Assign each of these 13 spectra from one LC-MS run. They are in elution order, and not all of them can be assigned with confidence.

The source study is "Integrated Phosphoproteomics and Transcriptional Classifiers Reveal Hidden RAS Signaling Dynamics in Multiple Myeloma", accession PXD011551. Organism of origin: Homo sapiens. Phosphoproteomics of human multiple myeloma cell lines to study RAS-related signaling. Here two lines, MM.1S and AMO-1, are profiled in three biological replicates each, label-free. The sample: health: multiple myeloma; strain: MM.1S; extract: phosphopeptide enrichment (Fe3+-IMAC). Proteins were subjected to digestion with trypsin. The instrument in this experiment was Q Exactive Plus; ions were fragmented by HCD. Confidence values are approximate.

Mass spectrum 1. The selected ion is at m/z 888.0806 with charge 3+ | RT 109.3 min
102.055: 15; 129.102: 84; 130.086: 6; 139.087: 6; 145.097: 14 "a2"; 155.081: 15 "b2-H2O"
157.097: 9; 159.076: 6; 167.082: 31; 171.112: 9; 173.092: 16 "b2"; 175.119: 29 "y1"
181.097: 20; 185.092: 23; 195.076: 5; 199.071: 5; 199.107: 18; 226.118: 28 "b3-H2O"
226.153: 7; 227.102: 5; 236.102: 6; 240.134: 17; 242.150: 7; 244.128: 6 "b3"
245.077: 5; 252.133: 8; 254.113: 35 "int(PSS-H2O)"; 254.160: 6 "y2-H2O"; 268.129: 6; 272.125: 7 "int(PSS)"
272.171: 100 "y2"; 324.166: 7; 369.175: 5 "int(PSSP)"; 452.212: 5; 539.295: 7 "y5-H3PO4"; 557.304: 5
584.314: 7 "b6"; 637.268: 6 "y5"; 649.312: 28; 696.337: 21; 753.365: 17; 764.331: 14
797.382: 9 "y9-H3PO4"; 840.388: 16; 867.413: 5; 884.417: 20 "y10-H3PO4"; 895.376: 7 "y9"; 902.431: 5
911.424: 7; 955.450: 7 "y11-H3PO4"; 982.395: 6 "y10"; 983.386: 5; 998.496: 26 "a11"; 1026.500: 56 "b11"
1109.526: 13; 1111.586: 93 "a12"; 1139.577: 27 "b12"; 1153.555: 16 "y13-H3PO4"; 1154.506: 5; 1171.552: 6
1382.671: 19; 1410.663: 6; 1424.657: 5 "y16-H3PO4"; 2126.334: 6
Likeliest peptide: ATASPRPSSGNIPSSPTASGGGSPTS(ph)PR with an M+1 precursor
Reliability: 0.65
Other possibilities: ATASPRPSSGNIPSSPTASGGGS(ph)PTSPR with an M+1 precursor (prob. 0.20)
Too few site-determining ions to place the modification firmly.
Source protein: Bridging integrator 2 (BIN2, Q9UBW5)

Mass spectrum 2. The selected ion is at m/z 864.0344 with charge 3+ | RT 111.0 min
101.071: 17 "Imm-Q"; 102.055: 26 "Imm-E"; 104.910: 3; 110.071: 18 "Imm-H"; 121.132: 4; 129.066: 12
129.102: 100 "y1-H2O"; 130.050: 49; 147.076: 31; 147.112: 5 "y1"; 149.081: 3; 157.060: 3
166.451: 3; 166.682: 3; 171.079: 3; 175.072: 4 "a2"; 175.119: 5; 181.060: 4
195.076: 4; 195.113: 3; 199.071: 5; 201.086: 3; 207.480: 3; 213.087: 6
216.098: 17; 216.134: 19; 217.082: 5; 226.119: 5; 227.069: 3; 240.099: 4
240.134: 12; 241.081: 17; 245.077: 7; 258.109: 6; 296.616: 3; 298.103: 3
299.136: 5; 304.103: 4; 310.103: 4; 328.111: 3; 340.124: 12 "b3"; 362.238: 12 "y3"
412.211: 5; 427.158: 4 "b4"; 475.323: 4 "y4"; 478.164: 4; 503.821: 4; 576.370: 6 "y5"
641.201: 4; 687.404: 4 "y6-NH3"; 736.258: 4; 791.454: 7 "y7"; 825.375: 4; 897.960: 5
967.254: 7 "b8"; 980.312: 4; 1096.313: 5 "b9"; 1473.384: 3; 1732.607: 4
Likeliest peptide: DSHSS(ph)EEDEASSQTDLSQTISKK with an M+1 precursor
Reliability: 0.65
Other possibilities: DSHS(ph)SEEDEASSQTDLSQTISKK with an M+1 precursor (prob. 0.05); DSHSSEEDEASSQT(ph)DLSQTISKK with an M+1 precursor (prob. 0.05)
Too few site-determining ions to place the modification firmly.

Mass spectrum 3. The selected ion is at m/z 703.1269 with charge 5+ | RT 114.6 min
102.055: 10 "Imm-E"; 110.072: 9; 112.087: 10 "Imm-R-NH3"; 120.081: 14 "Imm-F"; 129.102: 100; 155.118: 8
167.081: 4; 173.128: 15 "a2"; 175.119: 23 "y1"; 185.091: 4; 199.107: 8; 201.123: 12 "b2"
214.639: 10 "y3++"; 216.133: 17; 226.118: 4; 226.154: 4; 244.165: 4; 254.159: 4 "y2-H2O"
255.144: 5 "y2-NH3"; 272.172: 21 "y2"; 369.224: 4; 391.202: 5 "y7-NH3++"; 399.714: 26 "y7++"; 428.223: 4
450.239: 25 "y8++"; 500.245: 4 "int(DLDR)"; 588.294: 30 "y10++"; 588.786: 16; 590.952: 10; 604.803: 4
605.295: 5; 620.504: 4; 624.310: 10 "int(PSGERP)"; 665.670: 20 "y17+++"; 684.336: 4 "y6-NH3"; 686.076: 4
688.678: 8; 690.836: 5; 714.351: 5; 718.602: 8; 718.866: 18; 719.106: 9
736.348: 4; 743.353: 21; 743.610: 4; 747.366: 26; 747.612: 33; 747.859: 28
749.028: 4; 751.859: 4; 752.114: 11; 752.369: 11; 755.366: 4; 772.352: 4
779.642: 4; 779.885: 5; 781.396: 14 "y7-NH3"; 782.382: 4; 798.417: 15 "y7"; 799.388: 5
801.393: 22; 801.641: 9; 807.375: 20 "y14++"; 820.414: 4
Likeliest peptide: LSKDLDRPES(ph)QS(ph)PKRPPEDFETPSGERPR with an M+1 precursor
Reliability: 0.70
Other possibilities: LS(ph)KDLDRPESQS(ph)PKRPPEDFETPSGERPR with an M+1 precursor (prob. 0.15)
Too few site-determining ions to place the modification firmly.
Source protein: General transcription factor 3C polypeptide 2 (GTF3C2, Q8WUA4)

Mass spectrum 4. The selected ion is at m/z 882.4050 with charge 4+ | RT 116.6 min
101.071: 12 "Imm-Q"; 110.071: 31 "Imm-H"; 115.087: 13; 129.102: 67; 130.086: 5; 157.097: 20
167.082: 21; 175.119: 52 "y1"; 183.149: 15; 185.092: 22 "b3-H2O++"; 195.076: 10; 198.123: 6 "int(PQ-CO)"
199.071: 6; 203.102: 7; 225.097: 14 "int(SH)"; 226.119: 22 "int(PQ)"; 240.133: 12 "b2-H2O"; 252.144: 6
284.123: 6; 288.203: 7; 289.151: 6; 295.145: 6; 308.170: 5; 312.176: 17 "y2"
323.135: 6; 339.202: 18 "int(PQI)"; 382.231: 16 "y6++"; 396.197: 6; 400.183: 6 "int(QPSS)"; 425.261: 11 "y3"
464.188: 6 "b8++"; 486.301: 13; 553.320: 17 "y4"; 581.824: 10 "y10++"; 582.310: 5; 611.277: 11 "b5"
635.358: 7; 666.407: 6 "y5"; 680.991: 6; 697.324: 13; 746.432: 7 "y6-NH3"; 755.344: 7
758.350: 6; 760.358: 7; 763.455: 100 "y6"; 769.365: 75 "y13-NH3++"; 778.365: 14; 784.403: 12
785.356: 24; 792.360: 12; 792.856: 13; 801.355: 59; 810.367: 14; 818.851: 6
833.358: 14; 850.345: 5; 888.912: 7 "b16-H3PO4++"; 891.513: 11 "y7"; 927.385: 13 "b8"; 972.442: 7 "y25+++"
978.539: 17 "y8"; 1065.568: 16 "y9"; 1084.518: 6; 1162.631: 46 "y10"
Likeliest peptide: KEESHSNDQS(ph)PQIRASPS(ph)PQPSSQPLQIHR with an M+1 precursor
Reliability: 0.55
Other possibilities: KEESHSNDQSPQIRAS(ph)PS(ph)PQPSSQPLQIHR with an M+1 precursor (prob. 0.25); KEESHSNDQS(ph)PQIRAS(ph)PSPQPSSQPLQIHR with an M+1 precursor (prob. 0.05)
Too few site-determining ions to place the modification firmly.
Source protein: Echinoderm microtubule-associated protein-like 4 (EML4, Q9HC35)

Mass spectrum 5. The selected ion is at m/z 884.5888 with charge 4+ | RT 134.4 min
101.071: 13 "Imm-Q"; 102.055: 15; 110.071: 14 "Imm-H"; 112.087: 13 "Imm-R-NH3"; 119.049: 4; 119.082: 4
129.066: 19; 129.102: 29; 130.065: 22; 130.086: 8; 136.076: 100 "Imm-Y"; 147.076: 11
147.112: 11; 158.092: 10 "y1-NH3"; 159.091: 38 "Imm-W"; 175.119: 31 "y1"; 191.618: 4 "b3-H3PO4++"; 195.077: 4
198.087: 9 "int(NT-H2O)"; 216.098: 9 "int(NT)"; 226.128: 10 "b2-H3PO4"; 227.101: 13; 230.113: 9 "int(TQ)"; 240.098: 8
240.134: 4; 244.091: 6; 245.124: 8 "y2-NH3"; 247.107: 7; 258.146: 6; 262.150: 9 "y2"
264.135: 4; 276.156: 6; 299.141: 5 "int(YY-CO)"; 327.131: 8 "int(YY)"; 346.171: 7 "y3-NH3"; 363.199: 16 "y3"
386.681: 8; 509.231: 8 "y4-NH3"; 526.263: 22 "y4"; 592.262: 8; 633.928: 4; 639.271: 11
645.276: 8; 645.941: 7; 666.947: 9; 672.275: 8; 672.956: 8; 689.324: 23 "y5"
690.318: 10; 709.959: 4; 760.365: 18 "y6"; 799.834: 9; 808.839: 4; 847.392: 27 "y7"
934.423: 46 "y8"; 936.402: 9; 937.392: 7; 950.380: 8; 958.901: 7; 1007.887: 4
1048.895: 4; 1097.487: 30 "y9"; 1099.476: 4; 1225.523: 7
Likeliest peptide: RS(ph)RSHS(ph)DNDRPNC(cam)S(ph)WNTQYSSAYYTSR
Reliability: 0.25
Other possibilities: RS(ph)RSHS(ph)DNDRPNC(cam)SWNT(ph)QYSSAYYTSR (prob. 0.15); RSRS(ph)HS(ph)DNDRPNC(cam)S(ph)WNTQYSSAYYTSR (prob. 0.15); RS(ph)RSHSDNDRPNC(cam)S(ph)WNT(ph)QYSSAYYTSR (prob. 0.15)
Too few site-determining ions to place the modification firmly.

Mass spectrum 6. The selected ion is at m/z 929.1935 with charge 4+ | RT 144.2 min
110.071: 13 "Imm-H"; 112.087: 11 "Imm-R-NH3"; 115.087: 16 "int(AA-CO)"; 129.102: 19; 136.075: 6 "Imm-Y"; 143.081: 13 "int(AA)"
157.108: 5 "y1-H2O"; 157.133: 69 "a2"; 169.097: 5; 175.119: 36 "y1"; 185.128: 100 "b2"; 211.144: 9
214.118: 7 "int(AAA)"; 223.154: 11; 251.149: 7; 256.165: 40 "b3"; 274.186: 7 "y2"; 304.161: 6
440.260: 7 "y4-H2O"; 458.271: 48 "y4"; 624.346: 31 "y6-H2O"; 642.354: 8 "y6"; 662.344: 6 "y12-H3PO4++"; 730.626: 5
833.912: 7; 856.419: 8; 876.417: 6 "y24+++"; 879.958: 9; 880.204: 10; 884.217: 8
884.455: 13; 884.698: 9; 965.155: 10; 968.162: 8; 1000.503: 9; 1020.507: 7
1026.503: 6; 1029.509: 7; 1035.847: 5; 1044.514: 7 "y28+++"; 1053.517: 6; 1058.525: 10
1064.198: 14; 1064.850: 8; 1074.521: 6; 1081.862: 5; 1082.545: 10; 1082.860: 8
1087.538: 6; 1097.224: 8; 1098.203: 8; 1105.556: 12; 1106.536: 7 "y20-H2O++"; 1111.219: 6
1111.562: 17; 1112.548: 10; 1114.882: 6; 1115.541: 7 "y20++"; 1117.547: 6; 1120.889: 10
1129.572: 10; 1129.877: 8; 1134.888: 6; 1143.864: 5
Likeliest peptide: IAAASS(ph)DLYLRPGSEQPGRPGSHGYVRS(ph)PSPSVR with an M+2 precursor
Reliability: 0.10
Other possibilities: IAAASS(ph)DLYLRPGSEQPGRPGSHGYVRSPS(ph)PSVR with an M+2 precursor (prob. 0.10); IAAASSDLYLRPGSEQPGRPGSHGYVRS(ph)PS(ph)PSVR with an M+2 precursor (prob. 0.10); IAAAS(ph)SDLYLRPGSEQPGRPGSHGYVRS(ph)PSPSVR with an M+2 precursor (prob. 0.10)
Too few site-determining ions to place the modification firmly.

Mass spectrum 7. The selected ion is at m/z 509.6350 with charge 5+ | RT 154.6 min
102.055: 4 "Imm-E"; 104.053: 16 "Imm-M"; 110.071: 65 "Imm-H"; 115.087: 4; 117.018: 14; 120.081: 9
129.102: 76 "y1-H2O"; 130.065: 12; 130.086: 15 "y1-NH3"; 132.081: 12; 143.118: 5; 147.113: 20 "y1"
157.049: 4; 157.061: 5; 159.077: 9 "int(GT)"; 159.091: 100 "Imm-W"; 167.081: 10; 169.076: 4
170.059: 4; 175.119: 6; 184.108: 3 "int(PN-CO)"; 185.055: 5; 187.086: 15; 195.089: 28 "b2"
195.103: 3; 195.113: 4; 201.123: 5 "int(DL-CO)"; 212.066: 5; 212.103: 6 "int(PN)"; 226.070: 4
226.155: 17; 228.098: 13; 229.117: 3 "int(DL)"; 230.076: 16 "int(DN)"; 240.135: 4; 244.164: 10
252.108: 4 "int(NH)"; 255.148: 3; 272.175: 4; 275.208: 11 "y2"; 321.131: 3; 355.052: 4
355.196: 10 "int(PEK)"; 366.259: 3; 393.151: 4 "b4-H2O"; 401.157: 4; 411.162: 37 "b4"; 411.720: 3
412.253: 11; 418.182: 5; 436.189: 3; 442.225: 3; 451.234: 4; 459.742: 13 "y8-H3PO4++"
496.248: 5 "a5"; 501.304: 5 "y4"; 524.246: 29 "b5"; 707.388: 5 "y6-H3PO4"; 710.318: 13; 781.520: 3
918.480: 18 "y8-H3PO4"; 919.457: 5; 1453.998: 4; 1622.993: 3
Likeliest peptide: HGTDLWIDNMSSAVPNHS(ph)PEKK with an M+1 precursor
Reliability: 0.90
Chemical formula: C106H164N31O38PS; Calculated monoisotopic mass: 2542.1312 Da; Source protein: ADP-ribosylation factor GTPase-activating protein 2 (ARFGAP2, Q8N6H7); Residues whose order the peaks leave open: H1-G2, T3-D4, W6-S18, P19-E20

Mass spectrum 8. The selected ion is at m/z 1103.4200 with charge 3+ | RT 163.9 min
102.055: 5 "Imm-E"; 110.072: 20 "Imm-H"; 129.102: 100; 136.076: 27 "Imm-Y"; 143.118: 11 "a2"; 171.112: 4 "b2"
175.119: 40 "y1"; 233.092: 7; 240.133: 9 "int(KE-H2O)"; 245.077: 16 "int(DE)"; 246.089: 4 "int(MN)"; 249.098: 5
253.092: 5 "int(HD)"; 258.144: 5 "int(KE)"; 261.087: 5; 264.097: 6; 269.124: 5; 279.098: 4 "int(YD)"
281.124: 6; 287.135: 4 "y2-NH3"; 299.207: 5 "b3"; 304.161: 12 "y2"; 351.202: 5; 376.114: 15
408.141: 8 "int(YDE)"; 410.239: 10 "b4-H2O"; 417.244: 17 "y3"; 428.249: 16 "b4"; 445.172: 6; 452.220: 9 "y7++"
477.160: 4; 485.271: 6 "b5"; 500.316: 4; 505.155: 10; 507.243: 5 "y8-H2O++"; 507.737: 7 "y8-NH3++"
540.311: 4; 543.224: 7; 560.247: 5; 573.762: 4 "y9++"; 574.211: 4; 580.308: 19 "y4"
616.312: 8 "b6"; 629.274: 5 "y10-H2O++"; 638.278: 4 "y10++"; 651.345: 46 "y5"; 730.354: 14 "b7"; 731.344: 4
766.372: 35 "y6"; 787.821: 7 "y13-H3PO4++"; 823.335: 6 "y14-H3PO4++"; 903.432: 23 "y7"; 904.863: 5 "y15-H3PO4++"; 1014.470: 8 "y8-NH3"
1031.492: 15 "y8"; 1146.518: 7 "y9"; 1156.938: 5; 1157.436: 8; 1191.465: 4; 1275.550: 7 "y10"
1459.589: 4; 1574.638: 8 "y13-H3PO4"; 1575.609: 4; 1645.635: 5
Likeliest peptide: GLKEGMNPS(ph)YDEYADS(ph)DEDQHDAYLER with an M+1 precursor
Reliability: 0.80
Other possibilities: GLKEGMNPSY(ph)DEYADS(ph)DEDQHDAYLER with an M+1 precursor (prob. 0.15)
Too few site-determining ions to place the modification firmly.
Source protein: FACT complex subunit SSRP1 (SSRP1, Q08945)

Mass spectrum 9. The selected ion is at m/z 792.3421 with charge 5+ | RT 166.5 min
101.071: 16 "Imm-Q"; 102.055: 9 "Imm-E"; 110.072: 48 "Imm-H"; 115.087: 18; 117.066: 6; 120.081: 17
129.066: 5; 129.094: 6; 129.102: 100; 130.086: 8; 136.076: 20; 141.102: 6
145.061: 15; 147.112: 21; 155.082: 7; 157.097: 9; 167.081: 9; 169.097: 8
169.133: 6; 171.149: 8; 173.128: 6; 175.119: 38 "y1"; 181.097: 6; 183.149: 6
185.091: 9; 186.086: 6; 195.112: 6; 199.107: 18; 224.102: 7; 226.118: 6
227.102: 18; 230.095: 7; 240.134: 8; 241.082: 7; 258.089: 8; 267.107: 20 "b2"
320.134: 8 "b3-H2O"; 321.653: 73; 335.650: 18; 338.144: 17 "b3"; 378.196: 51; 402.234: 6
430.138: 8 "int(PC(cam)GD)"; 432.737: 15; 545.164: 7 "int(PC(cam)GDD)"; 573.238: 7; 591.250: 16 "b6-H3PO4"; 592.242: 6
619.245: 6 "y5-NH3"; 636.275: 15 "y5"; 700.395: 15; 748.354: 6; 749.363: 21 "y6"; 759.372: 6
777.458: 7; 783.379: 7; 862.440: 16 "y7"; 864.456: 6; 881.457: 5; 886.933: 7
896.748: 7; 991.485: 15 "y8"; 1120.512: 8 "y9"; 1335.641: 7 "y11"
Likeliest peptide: HEAPSS(ph)PISGQPC(cam)GDDQNAS(ph)PSKLSKEELIQSMDR with an M+2 precursor
Reliability: 0.35
Other possibilities: HEAPSS(ph)PIS(ph)GQPC(cam)GDDQNASPSKLSKEELIQSMDR with an M+2 precursor (prob. 0.15); HEAPS(ph)SPISGQPC(cam)GDDQNAS(ph)PSKLSKEELIQSMDR with an M+2 precursor (prob. 0.10); HEAPSS(ph)PISGQPC(cam)GDDQNASPS(ph)KLSKEELIQSMDR with an M+2 precursor (prob. 0.05)
Too few site-determining ions to place the modification firmly.

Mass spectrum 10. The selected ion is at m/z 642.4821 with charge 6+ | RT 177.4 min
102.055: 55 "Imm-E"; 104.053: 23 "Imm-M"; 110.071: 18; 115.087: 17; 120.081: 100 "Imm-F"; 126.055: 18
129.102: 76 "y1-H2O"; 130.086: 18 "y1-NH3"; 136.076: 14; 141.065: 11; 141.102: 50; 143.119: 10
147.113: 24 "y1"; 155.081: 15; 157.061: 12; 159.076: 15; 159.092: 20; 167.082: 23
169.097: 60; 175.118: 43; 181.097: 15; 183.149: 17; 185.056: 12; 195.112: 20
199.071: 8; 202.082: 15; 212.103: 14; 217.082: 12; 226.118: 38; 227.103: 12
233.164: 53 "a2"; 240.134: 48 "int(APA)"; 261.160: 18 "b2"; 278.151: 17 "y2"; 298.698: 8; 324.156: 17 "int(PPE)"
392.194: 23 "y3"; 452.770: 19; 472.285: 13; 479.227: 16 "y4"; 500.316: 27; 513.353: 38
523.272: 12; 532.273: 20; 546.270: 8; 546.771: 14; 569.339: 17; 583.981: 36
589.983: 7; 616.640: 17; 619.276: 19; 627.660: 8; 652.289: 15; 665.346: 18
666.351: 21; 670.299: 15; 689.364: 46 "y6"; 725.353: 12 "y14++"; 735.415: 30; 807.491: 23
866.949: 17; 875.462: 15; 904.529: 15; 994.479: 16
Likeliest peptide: IFPPETSAS(ph)VAATPPPSTASAPAAVNSSASADKPLSNMK with an M+2 precursor
Reliability: 0.15
Other possibilities: IFPPETSASVAAT(ph)PPPSTASAPAAVNSSASADKPLSNMK with an M+2 precursor (prob. 0.15); IFPPETS(ph)ASVAATPPPSTASAPAAVNSSASADKPLSNMK with an M+2 precursor (prob. 0.15); IFPPET(ph)SASVAATPPPSTASAPAAVNSSASADKPLSNMK with an M+2 precursor (prob. 0.05)
Too few site-determining ions to place the modification firmly.

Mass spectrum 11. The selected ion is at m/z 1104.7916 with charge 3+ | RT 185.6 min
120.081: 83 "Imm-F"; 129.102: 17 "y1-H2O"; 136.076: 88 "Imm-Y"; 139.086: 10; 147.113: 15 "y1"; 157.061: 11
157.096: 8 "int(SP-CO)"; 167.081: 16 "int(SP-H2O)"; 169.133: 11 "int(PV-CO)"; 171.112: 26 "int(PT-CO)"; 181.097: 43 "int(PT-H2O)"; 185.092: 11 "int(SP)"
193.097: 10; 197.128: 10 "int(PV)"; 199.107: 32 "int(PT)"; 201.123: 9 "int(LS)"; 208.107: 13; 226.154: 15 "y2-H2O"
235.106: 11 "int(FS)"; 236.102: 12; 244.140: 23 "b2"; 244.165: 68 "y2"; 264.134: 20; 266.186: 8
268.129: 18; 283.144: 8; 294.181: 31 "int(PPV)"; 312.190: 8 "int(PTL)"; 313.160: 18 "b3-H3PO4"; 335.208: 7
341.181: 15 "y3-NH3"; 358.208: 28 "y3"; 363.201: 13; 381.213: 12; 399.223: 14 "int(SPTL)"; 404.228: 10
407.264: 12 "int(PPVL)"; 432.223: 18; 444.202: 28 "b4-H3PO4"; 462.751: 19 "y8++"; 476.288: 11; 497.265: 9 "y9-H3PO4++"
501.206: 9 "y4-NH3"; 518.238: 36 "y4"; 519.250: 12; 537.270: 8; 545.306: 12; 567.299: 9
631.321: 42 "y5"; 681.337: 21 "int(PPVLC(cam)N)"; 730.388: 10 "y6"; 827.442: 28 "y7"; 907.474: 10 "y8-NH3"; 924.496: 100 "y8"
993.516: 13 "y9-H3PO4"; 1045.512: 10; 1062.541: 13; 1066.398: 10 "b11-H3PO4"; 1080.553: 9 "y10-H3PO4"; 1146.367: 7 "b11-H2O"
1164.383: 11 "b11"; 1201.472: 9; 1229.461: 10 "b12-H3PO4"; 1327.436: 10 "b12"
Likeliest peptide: RSS(ph)MSSC(cam)GSSGYFSSSPTLSSS(ph)PPVLC(cam)NPK with an M+1 precursor
Reliability: 0.45
Other possibilities: RS(ph)SMSSC(cam)GSSGYFSSSPTLSSS(ph)PPVLC(cam)NPK with an M+1 precursor (prob. 0.20); RSSMSSC(cam)GS(ph)SGYFSSSPTLSSS(ph)PPVLC(cam)NPK with an M+1 precursor (prob. 0.05)
Too few site-determining ions to place the modification firmly.

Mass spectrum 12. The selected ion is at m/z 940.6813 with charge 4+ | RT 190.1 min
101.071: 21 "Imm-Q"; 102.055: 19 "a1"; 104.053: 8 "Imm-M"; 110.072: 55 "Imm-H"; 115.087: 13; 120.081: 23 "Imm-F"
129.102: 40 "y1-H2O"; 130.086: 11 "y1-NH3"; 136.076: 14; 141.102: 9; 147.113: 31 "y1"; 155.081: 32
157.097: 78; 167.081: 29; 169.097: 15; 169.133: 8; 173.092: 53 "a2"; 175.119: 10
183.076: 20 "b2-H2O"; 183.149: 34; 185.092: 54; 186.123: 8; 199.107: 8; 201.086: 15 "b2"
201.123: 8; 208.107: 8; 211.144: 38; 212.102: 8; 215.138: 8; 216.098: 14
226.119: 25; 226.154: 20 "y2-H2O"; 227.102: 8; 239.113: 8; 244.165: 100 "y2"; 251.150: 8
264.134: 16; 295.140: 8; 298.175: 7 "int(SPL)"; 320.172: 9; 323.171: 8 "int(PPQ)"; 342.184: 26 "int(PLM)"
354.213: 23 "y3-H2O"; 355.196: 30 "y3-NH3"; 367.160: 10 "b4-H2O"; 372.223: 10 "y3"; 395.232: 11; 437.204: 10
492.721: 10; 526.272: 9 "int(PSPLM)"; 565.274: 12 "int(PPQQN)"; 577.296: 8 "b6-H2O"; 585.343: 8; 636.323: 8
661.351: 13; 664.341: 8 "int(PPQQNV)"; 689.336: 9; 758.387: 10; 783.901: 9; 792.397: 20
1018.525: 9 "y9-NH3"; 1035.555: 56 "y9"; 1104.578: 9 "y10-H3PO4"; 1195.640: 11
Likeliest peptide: EAPSPLMIHS(ph)PQMSQFQSLTHQS(ph)PPQQNVQPK with an M+2 precursor
Reliability: 0.20
Other possibilities: EAPS(ph)PLMIHSPQMSQFQSLTHQS(ph)PPQQNVQPK with an M+2 precursor (prob. 0.10); EAPSPLMIHSPQMSQFQS(ph)LTHQS(ph)PPQQNVQPK with an M+2 precursor (prob. 0.05); EAPS(ph)PLMIHS(ph)PQMSQFQSLTHQSPPQQNVQPK with an M+2 precursor (prob. 0.05)
Too few site-determining ions to place the modification firmly.

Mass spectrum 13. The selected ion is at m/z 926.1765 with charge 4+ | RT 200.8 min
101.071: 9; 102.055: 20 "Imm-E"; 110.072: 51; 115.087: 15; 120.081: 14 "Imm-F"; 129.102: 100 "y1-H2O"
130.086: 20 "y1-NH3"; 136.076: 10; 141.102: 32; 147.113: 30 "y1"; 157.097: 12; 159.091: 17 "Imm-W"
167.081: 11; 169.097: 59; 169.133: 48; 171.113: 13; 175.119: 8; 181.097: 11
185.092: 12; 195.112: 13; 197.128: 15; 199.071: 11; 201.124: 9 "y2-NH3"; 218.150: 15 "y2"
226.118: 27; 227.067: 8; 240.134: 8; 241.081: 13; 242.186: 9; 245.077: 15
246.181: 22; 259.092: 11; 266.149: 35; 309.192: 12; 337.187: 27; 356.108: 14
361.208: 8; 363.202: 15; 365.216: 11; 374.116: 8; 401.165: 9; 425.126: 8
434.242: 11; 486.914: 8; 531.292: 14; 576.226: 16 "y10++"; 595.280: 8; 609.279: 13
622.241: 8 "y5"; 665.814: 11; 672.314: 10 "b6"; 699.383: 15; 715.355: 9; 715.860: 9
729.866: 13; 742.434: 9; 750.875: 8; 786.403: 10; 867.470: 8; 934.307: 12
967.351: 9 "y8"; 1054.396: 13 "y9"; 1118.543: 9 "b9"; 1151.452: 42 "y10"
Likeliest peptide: KAEDLDFWLSTT(ph)PPPAPAPAPAPVPSTDEC(cam)EDAK with an M+1 precursor
Reliability: 0.35
Other possibilities: KAEDLDFWLS(ph)TTPPPAPAPAPAPVPSTDEC(cam)EDAK with an M+1 precursor (prob. 0.15); KAEDLDFWLST(ph)TPPPAPAPAPAPVPSTDEC(cam)EDAK with an M+1 precursor (prob. 0.10)
Too few site-determining ions to place the modification firmly.